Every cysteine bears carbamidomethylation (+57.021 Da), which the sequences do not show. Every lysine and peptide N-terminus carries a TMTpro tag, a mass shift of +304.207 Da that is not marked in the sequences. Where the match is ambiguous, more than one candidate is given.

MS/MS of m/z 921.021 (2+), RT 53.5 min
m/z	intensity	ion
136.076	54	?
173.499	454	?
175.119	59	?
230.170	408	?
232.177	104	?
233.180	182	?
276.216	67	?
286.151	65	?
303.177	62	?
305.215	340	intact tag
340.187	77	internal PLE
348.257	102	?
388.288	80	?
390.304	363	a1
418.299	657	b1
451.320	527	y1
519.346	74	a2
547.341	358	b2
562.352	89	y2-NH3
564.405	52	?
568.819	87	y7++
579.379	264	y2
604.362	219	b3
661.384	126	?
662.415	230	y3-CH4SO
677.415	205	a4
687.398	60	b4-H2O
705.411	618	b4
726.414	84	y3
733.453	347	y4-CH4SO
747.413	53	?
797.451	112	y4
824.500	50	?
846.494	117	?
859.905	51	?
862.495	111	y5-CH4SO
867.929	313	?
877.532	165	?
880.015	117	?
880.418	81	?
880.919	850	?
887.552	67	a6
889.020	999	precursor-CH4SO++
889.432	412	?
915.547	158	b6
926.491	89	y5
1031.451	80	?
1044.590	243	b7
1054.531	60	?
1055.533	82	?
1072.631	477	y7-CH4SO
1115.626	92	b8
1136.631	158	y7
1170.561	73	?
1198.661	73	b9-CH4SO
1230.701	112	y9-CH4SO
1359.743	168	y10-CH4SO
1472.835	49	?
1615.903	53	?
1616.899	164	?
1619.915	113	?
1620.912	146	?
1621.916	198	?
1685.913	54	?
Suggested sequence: IEGTPLEAM(+15.99)QK
Assignment confidence: almost certain
Close rivals: none found
Modifications: oxidation on M9
Monoisotopic mass: 1840.0261 Da
Share of listed intensity explained: 59%
Measured neutral mass: 1840.027 Da

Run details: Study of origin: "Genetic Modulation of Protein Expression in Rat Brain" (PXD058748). Organism of origin: Rattus norvegicus. Experimental condition: material: whole brain. Proteins were subjected to digestion with trypsin. The instrument was Orbitrap Fusion, and the fragmentation method was HCD.